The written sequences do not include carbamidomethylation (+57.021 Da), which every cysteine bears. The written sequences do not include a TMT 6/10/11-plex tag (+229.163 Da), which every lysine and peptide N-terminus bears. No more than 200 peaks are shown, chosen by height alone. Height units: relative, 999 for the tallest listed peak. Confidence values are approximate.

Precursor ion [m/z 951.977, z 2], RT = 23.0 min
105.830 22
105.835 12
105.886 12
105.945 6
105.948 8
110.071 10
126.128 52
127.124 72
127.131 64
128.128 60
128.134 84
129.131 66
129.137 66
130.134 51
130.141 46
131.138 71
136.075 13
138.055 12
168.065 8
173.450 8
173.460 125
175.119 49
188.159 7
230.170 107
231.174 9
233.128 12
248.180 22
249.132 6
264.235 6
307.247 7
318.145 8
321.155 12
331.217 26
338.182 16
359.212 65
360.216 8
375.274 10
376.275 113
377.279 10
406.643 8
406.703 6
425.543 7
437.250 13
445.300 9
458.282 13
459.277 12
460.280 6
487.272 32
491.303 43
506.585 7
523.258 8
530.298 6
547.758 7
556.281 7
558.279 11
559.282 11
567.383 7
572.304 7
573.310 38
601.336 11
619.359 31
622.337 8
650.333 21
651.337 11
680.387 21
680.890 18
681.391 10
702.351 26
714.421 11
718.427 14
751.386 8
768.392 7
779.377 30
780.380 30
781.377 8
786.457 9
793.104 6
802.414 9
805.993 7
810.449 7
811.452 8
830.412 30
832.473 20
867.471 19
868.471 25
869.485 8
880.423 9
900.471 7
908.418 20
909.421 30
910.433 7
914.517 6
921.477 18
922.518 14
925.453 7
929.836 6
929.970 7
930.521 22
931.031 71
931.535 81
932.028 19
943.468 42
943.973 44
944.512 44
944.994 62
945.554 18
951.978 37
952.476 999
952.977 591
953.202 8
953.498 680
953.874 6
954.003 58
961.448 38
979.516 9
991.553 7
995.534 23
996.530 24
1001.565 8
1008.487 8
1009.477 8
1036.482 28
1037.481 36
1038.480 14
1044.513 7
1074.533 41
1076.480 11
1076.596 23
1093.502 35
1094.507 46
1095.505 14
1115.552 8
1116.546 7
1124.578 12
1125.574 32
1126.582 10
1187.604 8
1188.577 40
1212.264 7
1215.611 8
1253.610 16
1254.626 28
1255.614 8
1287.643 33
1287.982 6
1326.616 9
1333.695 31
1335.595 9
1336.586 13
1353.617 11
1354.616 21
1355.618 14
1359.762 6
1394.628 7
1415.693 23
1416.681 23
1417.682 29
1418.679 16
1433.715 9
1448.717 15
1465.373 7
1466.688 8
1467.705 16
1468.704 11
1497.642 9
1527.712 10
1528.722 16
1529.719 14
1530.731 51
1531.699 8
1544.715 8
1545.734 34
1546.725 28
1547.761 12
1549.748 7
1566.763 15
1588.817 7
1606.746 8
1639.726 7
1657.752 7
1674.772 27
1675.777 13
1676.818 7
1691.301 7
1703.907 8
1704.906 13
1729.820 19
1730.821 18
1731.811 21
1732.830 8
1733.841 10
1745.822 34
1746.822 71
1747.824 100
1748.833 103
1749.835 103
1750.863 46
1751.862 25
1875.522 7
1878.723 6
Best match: EQYEEQGPYIVYR
Confidence: 0.99
Chemical formula: C84[13C]4H128N19[15N]O27
Calculated monoisotopic mass: 1901.9362 Da
Explained intensity: 26%
Cleavages seen: 11 of 12
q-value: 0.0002
From protein: Actin-like protein 9 (ACTL9, Q8TC94)
Species: Homo sapiens
Neutral mass: 1901.939 Da
Order not fixed by the main ion series: P8-Y9
Ion assignments:
- 230.170: tag ion
- 128.134: reporter ion
- 127.124: reporter ion
- 131.138: reporter ion
- 129.137: reporter ion
- 129.131: reporter ion
- 359.212: b1
- 127.131: reporter ion
- 128.128: reporter ion
- 126.128: reporter ion
- 130.134: reporter ion
- 175.119: y1
- 130.141: reporter ion
- 1094.507: b7+i
- 943.973: prec-NH3^2+i
- 943.468: prec-NH3^2
- 951.978: prec^2
- 1037.481: b6+i
- 1093.502: b7
- 487.272: b2
- 780.380: b4+i
- 779.377: b4
- 1417.682: y11+i
- 1036.482: b6
- 331.217: a1
- 996.530: y8+i
- 995.534: y8
- 1416.681: y11
- 650.333: b3
- 908.418: b5
- 867.471: y7
- 1528.722: y12-NH3+i
- 338.182: y2
- 1418.679: y11+2i
- 1253.610: y10
- 1529.719: y12-NH3+2i
- 1095.505: b7+2i
- 1038.480: b6+2i
- 1336.586: b9-NH3
- 437.250: y3
- 136.075: imm(Y)
- 459.277: a2
- 1547.761: b11-H2O
- 321.155: y2-NH3
- 1124.578: y9
- 651.337: b3+i
- 1353.617: b9
- 1076.480: b7-NH3
- 1527.712: y12-NH3
- 231.174: tag ion+i
- 1335.595: b9-H2O
- 880.423: a5
- 751.386: a4
- 781.377: b4+2i
- 318.145: int(GPY)
- 1466.688: b10
- 622.337: a3
- 1008.487: a6
- 360.216: b1+i
- 810.449: y6
- 460.280: a2+i

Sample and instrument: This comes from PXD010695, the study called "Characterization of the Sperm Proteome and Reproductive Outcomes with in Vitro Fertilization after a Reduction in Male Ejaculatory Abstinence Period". Material from Homo sapiens was analysed. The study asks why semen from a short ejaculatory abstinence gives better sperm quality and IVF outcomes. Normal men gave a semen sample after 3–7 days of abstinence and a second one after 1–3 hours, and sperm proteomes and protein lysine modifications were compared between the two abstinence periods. Conditions of this sample: material: sperm from semen; clinical group: normal. For digestion, trypsin was used. The mass spectrometer used was Orbitrap Fusion, with HCD as the fragmentation method.